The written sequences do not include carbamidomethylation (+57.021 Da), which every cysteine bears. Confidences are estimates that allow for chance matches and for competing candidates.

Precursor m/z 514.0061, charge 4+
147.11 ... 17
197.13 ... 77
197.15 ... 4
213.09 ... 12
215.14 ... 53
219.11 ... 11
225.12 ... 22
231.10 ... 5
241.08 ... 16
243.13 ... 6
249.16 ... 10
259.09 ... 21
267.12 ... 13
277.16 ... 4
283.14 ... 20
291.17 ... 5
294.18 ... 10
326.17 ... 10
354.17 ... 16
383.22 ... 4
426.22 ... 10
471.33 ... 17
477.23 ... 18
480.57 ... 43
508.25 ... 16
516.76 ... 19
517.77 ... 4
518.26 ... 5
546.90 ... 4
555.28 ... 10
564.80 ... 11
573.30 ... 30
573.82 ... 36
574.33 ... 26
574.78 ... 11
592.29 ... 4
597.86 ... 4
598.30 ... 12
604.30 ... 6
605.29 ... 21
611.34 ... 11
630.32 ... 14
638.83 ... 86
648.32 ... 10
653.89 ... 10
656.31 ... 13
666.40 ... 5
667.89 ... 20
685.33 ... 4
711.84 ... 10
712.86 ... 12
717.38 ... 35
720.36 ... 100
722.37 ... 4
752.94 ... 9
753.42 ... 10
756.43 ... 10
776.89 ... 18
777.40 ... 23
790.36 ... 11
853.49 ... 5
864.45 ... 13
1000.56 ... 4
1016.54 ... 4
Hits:
1. ELEEIYMLPRMRNCAK (0.99)
Modifications: only the fixed ones
Calculated monoisotopic mass: 2051.9955 Da
Mass error: -0.1 ppm
Share of listed intensity explained: 53%
Marked peaks: 720.36 -> y11^2, 638.83 -> y10^2, 215.14 -> a2, 480.57 -> y11^3, 573.30 -> y9^2, 777.40 -> y12^2 isotope, 225.12 -> b2-H2O, 259.09 -> internal EE, 516.76 -> y8^2, 776.89 -> y12^2, 147.11 -> y1, 241.08 -> internal EE-H2O, 508.25 -> y8-NH3^2, 354.17 -> b3-H2O, 630.32 -> y10-NH3^2, 564.80 -> y9-NH3^2, 711.84 -> y11-NH3^2, 249.16 -> internal IY-CO, 426.22 -> y10^3, 648.32 -> y5, 243.13 -> b2, 604.30 -> y14^3, 518.26 -> y12^3, 231.10 -> internal EE-CO, 277.16 -> internal IY

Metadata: Species of origin: Homo sapiens. Experimental condition: strain: U2OS; treatment: hydroxyurea; time: 2 h; extract: His10-SUMO-2 conjugate purification (denaturing). The enzyme used for digestion was trypsin. MS/MS fragmentation: HCD.